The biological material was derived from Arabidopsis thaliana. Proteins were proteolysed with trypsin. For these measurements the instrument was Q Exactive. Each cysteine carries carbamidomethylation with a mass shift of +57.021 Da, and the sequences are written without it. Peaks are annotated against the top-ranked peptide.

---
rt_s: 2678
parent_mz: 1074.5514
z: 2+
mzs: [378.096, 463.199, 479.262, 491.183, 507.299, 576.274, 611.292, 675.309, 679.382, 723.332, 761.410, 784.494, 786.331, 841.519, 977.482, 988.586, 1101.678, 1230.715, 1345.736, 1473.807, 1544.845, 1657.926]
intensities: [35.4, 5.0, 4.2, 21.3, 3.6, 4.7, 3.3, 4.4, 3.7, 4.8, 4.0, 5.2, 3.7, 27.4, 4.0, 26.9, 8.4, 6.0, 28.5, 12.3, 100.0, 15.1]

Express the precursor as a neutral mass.
It comes to 2147.088 Da, via (m/z − 1.00728) × 2.

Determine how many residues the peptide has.
The peptide is 19 residues long.

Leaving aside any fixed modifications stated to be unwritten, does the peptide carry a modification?
Yes, specifically oxidation on M3.

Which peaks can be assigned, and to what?
784.494 y7 | 841.519 y8 +G | 988.586 y9 +F | 1101.678 y10 +I | 1230.715 y11 +E | 1345.736 y12 +D | 1473.807 y13 +Q | 1544.845 y14 +A | 1657.926 y15 +I | 378.096 b3 +DDM[Oxidation] | 491.183 b4 +L | 675.309 b6 +IA | 786.331 b7-17

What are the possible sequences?
DDM[Oxidation]LIAQDEIFGPVQSILK 99%

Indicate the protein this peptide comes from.
Aldehyde dehydrogenase family 2 member B4, mitochondrial (ALDH2B4, Q9SU63), residues 428 to 446; number of other genes with the same peptide: 3.

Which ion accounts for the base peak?
m/z 1544.845 is labelled y14, which refers to the last 14 residues (AQDEIFGPVQSILK), charge 1+.

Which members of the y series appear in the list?
y7, y8, y9, y10, y11, y12, y13, y14 and y15.